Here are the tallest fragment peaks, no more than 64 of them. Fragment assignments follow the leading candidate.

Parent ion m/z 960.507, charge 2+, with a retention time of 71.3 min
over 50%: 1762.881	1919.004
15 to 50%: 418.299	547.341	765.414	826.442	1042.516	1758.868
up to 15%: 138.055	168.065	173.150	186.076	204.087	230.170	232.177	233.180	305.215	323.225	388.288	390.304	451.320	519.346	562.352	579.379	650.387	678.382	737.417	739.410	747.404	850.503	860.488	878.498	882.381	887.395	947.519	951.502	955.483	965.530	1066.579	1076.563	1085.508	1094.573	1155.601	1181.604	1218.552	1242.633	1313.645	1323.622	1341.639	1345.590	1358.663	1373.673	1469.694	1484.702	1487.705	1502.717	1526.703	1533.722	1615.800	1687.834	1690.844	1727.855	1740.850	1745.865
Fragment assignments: 451.320 y1; 579.379 y2; 739.410 y3; 826.442 y4; 955.483 y5; 1042.516 y6; 1155.601 y7; 1242.633 y8; 1373.673 y9; 1502.717 y10; 418.299 b1; 547.341 b2; 678.382 b3; 765.414 b4; 878.498 b5; 965.530 b6; 1094.573 b7; 1181.604 b8; 1341.639 b9; 1469.694 b10; 562.352 y2-NH3; 1484.702 y10-H2O; 747.404 b4-H2O; 860.488 b5-H2O; 947.519 b6-H2O; 1076.563 b7-H2O; 1323.622 b9-H2O; 390.304 a1; 519.346 a2; 650.387 a3; 737.417 a4; 850.503 a5; 1066.579 a7; 1313.645 a9; 951.502 precursor-H2O^2; 305.215 tag ion
Sequence: [+304.2071]-LEMSISESC[+57.0215]QK[+304.2071], almost certain, 99%
Modified residues: a TMTpro tag on the N-terminus, carbamidomethylation on C9 and a TMTpro tag on K11
Formula: C68[13C]14H140N16[15N]4O27S2
Share of listed intensity explained: 48%
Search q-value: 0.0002
Source protein: Transmembrane protein 132B (Tmem132b, A0A0G2K3D9)
Organism: Rattus norvegicus
Measured neutral mass: 1918.999 Da
Residues the ladder does not order: none

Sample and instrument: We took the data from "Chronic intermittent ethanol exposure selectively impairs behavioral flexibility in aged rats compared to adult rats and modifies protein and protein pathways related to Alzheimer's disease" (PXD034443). Species of origin: Rattus norvegicus. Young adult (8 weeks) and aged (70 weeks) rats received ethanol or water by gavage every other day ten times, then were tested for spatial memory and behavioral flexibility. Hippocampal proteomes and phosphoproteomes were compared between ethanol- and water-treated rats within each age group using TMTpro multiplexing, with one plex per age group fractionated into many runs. Conditions of this sample: material: hippocampus; time: young adult (8 weeks old at start); tmt mix: ethanol gavage and water gavage rats; fraction: 2. Peptides were generated by digestion with trypsin. Acquisition instrument: Q Exactive HF.